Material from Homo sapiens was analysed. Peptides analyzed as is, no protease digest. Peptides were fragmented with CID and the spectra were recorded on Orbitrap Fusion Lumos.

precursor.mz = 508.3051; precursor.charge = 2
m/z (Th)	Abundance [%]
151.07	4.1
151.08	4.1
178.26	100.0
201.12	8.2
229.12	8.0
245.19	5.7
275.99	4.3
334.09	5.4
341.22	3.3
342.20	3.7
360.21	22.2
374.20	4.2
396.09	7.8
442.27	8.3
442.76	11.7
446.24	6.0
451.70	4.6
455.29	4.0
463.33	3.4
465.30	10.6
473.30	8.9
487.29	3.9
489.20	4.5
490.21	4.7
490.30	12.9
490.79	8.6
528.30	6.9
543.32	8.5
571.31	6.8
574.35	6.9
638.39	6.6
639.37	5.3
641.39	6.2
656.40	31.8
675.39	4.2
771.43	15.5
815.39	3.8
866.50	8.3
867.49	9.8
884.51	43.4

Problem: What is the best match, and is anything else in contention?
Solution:
- ILNTTLDLL	secure

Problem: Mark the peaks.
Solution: 201.12 = int(LD-CO); 229.12 = int(LD); 245.19 = y2; 341.22 = b3; 342.20 = y3-H2O; 360.21 = y3; 442.27 = b4; 455.29 = y4-H2O; 473.30 = y4; 543.32 = b5; 574.35 = y5; 638.39 = b6-H2O; 639.37 = b6-NH3; 656.40 = b6; 675.39 = y6; 771.43 = b7; 866.50 = b8-H2O; 867.49 = b8-NH3; 884.51 = b8